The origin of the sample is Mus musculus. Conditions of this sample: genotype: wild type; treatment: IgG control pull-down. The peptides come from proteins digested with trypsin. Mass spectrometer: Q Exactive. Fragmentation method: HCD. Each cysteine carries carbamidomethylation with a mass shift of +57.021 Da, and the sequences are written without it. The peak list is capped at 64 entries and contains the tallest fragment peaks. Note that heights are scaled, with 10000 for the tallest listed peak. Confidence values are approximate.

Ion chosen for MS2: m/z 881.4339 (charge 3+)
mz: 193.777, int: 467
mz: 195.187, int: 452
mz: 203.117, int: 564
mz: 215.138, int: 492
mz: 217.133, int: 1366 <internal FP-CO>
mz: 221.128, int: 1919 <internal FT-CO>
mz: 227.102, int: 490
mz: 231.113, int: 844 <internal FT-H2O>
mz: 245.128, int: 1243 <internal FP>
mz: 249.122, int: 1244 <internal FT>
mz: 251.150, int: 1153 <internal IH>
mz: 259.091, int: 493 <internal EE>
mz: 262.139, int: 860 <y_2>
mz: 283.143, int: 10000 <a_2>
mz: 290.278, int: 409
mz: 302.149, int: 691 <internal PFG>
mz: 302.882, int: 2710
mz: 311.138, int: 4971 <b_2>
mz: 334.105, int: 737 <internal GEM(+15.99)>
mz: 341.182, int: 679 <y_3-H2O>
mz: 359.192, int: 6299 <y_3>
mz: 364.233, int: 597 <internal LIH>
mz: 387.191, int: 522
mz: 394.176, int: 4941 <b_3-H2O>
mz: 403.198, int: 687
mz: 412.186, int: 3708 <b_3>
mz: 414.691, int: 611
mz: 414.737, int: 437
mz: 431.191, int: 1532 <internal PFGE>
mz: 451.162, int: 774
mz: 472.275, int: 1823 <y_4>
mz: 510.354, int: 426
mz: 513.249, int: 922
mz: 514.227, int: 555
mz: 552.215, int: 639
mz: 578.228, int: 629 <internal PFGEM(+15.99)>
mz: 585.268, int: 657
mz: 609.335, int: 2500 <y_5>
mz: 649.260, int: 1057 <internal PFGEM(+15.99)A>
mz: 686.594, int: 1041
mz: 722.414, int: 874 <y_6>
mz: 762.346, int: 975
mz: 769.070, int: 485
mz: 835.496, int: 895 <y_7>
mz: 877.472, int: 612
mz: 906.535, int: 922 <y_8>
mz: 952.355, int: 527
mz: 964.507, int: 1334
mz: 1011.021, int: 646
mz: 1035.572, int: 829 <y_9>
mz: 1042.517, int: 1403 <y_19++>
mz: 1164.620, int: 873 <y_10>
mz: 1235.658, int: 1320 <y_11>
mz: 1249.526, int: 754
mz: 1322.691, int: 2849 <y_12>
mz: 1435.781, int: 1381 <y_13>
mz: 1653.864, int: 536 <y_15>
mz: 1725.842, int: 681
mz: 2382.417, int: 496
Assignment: YFTFPFGEM(+15.99)ALSAEEALIHLPDK 0.99
Molecular formula: C124H180N26O36S
Theoretical neutral mass: 2641.2774 Da
Matched intensity: 76%
Bonds covered: 16 of 22
Protein: Glycogen debranching enzyme (Agl, F8VPN4)
Organism: Mus musculus
Stretches of unproven order: Y1-F2, P5-E8, M9-A10, D22-K23